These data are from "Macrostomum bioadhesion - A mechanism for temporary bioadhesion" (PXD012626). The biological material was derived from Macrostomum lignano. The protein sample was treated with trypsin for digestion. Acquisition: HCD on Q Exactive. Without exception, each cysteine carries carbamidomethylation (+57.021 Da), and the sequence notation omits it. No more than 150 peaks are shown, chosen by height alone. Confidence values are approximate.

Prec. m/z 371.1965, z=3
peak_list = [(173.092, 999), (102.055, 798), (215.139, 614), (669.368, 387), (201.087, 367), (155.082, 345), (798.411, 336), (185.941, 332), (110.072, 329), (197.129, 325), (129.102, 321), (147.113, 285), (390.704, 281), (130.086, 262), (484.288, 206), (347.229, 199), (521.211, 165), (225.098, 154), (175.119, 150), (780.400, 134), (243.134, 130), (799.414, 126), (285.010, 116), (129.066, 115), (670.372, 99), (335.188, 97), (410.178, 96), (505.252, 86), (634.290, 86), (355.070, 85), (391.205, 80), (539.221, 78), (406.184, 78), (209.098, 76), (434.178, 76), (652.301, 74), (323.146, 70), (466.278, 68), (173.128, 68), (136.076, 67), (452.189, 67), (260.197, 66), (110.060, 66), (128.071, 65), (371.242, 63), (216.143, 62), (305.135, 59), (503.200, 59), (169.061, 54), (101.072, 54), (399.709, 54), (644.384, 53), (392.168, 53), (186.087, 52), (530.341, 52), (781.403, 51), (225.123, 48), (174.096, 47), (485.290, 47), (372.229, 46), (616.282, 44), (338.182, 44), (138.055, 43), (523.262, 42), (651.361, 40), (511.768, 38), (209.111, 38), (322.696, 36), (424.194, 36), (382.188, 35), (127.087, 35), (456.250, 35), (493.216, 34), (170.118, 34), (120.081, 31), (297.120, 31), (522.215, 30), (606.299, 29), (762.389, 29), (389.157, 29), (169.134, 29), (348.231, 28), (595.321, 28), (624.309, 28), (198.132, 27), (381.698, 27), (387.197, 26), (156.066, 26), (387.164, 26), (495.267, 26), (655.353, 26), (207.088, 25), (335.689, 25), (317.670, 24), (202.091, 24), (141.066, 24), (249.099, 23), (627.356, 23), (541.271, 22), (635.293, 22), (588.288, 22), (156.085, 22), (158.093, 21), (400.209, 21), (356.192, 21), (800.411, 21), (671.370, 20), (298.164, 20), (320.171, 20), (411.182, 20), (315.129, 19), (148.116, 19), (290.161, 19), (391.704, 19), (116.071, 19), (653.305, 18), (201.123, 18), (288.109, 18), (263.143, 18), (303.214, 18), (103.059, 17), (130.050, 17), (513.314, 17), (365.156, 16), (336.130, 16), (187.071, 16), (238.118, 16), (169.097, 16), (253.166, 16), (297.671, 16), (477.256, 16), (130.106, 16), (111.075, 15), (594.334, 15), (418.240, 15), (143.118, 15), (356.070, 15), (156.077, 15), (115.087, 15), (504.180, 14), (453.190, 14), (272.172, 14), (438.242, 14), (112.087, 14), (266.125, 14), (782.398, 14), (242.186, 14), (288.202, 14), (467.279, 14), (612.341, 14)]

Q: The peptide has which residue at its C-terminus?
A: Lysine [K].

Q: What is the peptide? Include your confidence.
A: AEIEGQHSLK
Probability: 99%

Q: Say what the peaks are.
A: 101.072: imm Q | 102.055: imm E | 103.059: imm E isotope | 110.072: imm H | 111.075: imm H isotope | 129.102: y1-H2O | 130.086: y1-NH3 | 130.106: y1-H2O isotope | 147.113: y1 | 148.116: y1 isotope | 173.092: a2 | 174.096: a2 isotope | 201.087: b2 | 202.091: b2 isotope | 242.186: y2-H2O | 260.197: y2 | 297.120: int(EGQ-H2O) | 297.671: y5-H2O 2+ | 298.164: y5-NH3 2+ | 315.129: int(EGQ) | 320.171: int(HSL-H2O) | 323.146: int(GQH) | 335.188: y6 2+ | 335.689: y6 2+ isotope | 338.182: int(HSL) | 347.229: y3 | 348.231: y3 isotope | 390.704: y7-H2O 2+ | 391.205: y7-H2O 2+ isotope | 391.704: y7-H2O 2+ 2nd isotope | 399.709: y7 2+ | 400.209: y7 2+ isotope | 410.178: int(GQHS) | 411.182: int(GQHS) isotope | 452.189: int(EGQH) | 453.190: int(EGQH) isotope | 456.250: y8 2+ | 466.278: y4-H2O | 467.279: y4-H2O isotope | 484.288: y4 | 485.290: y4 isotope | 511.768: y9-H2O 2+ | 594.334: y5-H2O | 595.321: y5-NH3 | 612.341: y5 | 651.361: y6-H2O | 669.368: y6 | 670.372: y6 isotope | 671.370: y6 2nd isotope | 780.400: y7-H2O | 781.403: y7-H2O isotope | 798.411: y7 | 799.414: y7 isotope | 800.411: y7 2nd isotope

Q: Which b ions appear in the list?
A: b2.